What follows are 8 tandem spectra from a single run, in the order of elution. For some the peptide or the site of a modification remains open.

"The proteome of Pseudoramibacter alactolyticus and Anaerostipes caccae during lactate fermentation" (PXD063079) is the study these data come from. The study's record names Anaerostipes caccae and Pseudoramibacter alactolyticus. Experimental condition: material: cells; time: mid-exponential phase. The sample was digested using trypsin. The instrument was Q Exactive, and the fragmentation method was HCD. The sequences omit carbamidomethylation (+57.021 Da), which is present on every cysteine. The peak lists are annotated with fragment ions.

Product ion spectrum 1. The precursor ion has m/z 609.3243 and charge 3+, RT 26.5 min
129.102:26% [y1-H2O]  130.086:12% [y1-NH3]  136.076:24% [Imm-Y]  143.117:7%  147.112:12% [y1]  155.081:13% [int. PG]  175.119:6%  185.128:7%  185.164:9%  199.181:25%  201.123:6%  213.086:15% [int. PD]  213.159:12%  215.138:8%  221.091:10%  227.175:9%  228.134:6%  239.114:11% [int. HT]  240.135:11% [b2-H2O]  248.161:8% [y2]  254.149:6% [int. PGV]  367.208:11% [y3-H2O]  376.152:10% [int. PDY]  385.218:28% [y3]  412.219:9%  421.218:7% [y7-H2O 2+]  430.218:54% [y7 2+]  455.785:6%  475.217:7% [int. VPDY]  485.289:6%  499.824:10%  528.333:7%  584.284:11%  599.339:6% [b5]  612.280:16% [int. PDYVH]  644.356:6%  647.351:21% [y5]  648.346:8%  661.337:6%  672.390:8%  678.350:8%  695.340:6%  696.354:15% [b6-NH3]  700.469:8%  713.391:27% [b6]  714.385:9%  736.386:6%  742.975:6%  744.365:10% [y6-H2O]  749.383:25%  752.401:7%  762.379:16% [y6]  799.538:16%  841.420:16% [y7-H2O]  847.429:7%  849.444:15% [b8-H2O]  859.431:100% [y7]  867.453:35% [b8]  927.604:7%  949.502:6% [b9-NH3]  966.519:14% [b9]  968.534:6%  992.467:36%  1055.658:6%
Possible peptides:
1. EKIEVNPGVPDYVHTK via the M+1 peak, very high
From protein: Stage 0 sporulation protein A homolog (ANACAC_01255, B0MCG4)

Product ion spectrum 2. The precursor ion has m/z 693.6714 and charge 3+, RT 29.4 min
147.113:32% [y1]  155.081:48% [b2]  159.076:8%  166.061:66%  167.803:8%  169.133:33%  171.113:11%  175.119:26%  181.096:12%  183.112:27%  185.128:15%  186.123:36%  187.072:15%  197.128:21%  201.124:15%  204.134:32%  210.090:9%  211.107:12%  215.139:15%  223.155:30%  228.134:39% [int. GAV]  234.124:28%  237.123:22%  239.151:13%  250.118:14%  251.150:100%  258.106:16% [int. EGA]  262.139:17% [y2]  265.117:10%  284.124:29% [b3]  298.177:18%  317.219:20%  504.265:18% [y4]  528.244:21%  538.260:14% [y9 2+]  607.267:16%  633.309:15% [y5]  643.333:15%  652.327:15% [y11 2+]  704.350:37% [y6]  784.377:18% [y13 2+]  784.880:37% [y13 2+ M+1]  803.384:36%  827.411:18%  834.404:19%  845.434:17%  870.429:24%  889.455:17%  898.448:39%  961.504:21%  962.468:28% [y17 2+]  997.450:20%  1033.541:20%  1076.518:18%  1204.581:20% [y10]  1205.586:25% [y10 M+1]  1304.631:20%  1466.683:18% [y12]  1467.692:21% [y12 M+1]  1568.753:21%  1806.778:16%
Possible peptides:
1. GPEGAVTYVEDQKAEEIDK via the M+1 peak, very high
From protein: Electron transfer flavoprotein FAD-binding domain protein (etfA, B0MCR0)

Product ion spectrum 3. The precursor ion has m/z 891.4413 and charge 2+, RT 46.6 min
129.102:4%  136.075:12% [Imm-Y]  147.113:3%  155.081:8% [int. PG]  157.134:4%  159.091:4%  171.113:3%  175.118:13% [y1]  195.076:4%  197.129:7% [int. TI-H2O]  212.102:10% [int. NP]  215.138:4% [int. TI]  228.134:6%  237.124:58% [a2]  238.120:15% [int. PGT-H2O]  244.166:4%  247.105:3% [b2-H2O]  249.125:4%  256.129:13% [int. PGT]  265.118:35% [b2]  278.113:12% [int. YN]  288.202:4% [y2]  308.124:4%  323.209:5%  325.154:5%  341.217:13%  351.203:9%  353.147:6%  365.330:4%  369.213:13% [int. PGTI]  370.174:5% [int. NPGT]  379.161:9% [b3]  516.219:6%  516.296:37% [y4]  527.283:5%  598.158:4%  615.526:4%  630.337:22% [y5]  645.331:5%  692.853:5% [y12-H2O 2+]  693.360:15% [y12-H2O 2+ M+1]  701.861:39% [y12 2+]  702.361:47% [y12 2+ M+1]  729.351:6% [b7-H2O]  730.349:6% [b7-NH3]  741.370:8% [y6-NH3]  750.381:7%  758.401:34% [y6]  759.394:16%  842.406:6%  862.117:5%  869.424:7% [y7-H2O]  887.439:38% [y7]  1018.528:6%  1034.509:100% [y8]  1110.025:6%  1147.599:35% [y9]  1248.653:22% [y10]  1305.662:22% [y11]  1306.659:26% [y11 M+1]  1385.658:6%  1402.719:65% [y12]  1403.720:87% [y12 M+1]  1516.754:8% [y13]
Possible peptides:
1. TYNPGTIFEQNPMIR via the M+1 peak, very high
From protein: Alpha-1,4 glucan phosphorylase (glgP, B0M9V7)

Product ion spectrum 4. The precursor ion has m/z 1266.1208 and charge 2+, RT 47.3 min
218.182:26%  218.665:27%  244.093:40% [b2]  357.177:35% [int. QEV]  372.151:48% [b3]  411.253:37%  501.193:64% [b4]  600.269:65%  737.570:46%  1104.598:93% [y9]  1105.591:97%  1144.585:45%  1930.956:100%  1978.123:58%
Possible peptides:
1. DQQEVYNYGQSLPIKEDIFDK via the M+2 peak, high
From protein: Pyruvate:ferredoxin oxidoreductase (nifJ, B0MBA7)

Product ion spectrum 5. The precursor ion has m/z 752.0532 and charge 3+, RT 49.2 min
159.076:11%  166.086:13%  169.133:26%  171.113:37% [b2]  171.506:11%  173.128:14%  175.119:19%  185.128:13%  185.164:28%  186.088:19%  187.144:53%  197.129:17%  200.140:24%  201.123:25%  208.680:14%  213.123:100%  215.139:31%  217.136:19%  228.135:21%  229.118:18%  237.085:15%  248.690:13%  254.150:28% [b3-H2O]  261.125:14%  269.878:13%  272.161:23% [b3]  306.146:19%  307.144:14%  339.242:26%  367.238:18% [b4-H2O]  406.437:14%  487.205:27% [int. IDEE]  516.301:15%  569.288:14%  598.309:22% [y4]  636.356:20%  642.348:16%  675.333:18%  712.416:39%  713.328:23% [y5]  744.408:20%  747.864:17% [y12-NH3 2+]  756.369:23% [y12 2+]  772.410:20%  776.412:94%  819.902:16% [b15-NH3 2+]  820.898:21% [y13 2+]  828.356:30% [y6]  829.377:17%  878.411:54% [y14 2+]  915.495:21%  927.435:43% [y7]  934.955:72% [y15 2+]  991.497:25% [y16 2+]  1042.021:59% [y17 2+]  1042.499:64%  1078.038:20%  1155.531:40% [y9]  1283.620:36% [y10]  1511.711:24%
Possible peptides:
1. VATIIDEEVKDIVDDCYKK via the M+1 peak, very high
From protein: ATP-dependent zinc metalloprotease FtsH (ftsH, B0MEQ7)

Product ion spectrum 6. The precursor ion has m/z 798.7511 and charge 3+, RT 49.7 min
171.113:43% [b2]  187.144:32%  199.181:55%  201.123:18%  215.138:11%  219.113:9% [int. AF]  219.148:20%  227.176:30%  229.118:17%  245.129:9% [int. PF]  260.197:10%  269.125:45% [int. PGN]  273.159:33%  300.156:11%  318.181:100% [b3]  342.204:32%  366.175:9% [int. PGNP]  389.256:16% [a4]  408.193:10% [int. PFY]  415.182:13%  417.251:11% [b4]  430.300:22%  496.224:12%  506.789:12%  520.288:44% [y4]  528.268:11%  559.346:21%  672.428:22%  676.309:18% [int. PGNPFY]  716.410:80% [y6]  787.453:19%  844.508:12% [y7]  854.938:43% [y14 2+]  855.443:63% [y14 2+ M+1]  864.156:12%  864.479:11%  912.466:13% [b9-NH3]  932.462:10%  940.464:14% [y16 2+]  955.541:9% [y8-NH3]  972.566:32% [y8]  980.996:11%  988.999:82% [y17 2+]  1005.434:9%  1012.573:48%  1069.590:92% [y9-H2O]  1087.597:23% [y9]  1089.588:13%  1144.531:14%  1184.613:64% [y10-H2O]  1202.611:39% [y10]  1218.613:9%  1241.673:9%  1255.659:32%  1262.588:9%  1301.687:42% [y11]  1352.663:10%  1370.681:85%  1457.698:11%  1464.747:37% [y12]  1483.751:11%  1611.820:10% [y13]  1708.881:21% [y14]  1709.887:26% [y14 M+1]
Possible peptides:
1. VAFVPGNPFYVDDQKPVPTFR via the M+1 peak, very high
From protein: Aminotransferase, class I/II (ANACAC_00242, B0M9M0)

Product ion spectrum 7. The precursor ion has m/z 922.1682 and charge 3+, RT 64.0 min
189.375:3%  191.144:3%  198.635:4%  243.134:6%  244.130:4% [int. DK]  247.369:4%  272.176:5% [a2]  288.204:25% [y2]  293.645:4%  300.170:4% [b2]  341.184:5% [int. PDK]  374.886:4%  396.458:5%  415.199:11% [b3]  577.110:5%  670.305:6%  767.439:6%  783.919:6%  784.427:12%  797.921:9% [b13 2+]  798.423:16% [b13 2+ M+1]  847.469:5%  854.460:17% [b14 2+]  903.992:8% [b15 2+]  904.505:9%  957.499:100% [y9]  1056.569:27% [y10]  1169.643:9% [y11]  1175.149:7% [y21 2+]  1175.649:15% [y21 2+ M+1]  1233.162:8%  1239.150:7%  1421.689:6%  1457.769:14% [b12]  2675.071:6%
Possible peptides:
1. LWDPDKVVLIYDHLVPASAVEDIR via the M+1 peak, high
From protein: 3-isopropylmalate dehydratase large subunit (leuC, B0MIU0)

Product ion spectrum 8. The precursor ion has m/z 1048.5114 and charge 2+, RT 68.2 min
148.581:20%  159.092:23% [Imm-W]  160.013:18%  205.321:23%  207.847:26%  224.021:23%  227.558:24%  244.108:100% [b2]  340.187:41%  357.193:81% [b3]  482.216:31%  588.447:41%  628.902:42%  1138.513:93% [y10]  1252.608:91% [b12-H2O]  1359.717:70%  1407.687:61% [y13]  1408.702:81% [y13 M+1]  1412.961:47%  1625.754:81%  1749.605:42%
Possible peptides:
1. WGILGCGVIANEMAQAFEK via the M+2 peak, low
2. WGILGCGVIAN(+0.98)EMAQAFEK via the M+1 peak, very low
Deamidation and a 13C precursor both add about 1 Da.